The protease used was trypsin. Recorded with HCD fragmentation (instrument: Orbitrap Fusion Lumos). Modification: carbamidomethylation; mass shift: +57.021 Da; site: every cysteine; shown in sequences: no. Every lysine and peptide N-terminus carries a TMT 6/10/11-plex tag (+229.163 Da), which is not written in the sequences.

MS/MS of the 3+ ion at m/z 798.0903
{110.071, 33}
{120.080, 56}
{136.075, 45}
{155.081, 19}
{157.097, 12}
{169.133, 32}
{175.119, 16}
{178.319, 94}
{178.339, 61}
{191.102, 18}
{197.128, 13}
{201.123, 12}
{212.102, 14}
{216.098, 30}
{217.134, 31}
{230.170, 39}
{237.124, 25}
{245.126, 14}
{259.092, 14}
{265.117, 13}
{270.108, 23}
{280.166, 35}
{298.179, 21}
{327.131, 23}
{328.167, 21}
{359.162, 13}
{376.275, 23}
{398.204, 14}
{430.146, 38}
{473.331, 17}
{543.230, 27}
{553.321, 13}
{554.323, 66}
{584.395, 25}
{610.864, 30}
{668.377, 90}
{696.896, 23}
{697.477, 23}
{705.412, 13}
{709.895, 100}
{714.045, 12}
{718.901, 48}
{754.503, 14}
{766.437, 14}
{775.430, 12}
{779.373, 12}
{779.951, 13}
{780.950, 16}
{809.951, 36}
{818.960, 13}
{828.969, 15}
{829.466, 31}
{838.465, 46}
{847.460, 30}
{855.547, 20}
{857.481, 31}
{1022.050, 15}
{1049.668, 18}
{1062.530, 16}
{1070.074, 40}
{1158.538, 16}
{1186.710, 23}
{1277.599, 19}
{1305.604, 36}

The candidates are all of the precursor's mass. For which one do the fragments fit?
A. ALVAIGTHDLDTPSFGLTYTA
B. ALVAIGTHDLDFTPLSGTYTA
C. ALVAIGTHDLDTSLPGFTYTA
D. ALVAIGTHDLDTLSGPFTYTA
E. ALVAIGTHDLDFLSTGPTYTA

D, peptide ALVAIGTHDLDTLSGPFTYTA.

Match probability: 99%
Labelled peaks: 110.07 [imm(H)], 120.08 [imm(F)], 136.08 [imm(Y)], 155.08 [GP internal], 191.10 [y2], 201.12 [LS internal], 217.13 [PF-CO internal], 230.17 [tag ion], 237.12 [TY-CO internal], 245.13 [PF internal], 265.12 [TY internal], 554.32 [b9++], 584.40 [b4], 610.86 [b10++], 668.38 [b11++], 697.48 [b5], 709.90 [b12-H2O++], 718.90 [b12++], 754.50 [b6], 766.44 [b13-H2O++], 775.43 [b13++], 809.95 [b14-H2O++], 818.96 [b14++], 838.47 [b15-H2O++], 847.46 [b15++], 855.55 [b7]